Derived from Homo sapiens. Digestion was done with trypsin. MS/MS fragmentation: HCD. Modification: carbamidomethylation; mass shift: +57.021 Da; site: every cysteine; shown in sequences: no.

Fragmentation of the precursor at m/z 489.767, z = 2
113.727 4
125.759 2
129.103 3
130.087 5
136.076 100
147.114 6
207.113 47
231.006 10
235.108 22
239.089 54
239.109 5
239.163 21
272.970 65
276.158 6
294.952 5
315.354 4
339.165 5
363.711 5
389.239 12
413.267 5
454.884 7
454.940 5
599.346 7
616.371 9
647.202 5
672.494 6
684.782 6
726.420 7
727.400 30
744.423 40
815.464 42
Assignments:
129.103: y1-H2O+
130.087: y1-NH3+
136.076: Imm-Y
147.114: y1+
207.113: a2+
235.108: b2+
276.158: y2+
389.239: y3+
599.346: y5-NH3+
616.371: y5+
727.400: y6-NH3+
744.423: y6+
815.464: y7+
Candidate: YAQQVLQ(deam)K
Probability correct: 98%
Mods: deamidation on Q7 | Chemical formula: C44H71N11O14 | Calculated monoisotopic mass: 977.5182 Da | Matched intensity: 60% | Source protein: Lactosylceramide alpha-2,3-sialyltransferase (ST3GAL5, Q9UNP4) | Location: 111-118 | Precursor neutral mass: 977.519 Da | Order not fixed by the main ion series: Q4-V5